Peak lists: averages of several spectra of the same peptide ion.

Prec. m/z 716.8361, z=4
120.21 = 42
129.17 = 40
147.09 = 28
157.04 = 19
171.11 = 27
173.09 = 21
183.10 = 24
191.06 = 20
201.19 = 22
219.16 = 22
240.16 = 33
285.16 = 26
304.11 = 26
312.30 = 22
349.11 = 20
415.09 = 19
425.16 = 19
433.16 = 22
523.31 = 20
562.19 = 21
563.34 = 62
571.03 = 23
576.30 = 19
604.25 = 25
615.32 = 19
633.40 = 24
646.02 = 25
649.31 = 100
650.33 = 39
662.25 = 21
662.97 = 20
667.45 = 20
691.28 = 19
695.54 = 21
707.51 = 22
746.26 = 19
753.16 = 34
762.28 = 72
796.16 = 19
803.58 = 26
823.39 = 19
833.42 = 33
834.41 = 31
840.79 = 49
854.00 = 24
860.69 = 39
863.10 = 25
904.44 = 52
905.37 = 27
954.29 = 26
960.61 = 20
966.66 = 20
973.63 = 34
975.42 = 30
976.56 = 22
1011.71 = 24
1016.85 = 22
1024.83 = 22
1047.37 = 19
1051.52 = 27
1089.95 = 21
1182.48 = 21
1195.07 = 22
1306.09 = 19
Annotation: {"imm(F)": 120.21, "y1-H2O": 157.04, "b2": 285.16, "y2": 304.11, "b6-H3PO4++": 312.30, "b4-H3PO4": 425.16, "y3": 433.16, "b4": 523.31, "y4": 562.19, "y5": 649.31, "y5 isotope": 650.33, "y13++": 691.28, "y6": 762.28, "b16-H3PO4++": 823.39, "y7": 833.42, "y24+++": 860.69, "b16-H2O++": 863.10, "y8": 904.44, "y8 isotope": 905.37, "y9": 975.42, "y9 isotope": 976.56}
First choice: KRS[+79.9663]APTT[+79.9663]PIKDGAASTFAAALSEEER - low; KRS[+79.9663]APTTPIKDGAAS[+79.9663]TFAAALSEEER - very low; KRS[+79.9663]APTTPIKDGAAST[+79.9663]FAAALSEEER - very low; KRS[+79.9663]APT[+79.9663]TPIKDGAASTFAAALSEEER - very low
Positional isomers that this scan does not fully resolve.

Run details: Organism(s): Zea mays. Method used for fragmentation: HCD. MS2 resolution: low (0.5 m/z tolerance).